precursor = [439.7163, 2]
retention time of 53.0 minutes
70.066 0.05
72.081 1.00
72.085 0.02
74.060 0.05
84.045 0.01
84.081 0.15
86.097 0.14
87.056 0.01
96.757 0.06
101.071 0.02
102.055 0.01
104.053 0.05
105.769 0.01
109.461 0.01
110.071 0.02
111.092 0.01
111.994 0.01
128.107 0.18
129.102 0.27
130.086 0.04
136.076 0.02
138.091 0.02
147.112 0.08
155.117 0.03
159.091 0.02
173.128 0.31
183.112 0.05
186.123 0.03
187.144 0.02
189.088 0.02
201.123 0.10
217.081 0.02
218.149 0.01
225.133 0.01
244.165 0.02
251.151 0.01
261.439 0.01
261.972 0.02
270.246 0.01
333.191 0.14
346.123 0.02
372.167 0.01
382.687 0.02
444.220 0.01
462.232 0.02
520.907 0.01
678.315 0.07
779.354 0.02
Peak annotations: 72.081 (immonium V), 74.060 (immonium T), 84.045 (immonium E-H2O), 84.081 (immonium K-NH3), 102.055 (immonium E), 129.102 (y1-H2O), 130.086 (y1-NH3), 147.112 (y1), 159.091 (immonium W), 173.128 (a2), 183.112 (b2-H2O), 189.088 (int(TS)), 201.123 (b2), 217.081 (int(SE)), 333.191 (y2), 346.123 (int(SEE)), 444.220 (y3-H2O), 462.232 (y3), 678.315 (y5), 779.354 (y6)
Rank 1: VTSEEWK - 99%
Elemental formula: C39H59N9O14; Error: -0.1 ppm; Explained intensity: 74%; Bonds covered: 5 of 6; Precursor neutral mass: 877.418 Da

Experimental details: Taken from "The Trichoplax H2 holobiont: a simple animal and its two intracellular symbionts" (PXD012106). In terms of species, the sample is from Trichoplax sp. H2. The proteins underwent trypsin digestion. The measurements used Q Exactive as the mass spectrometer and HCD for fragmentation.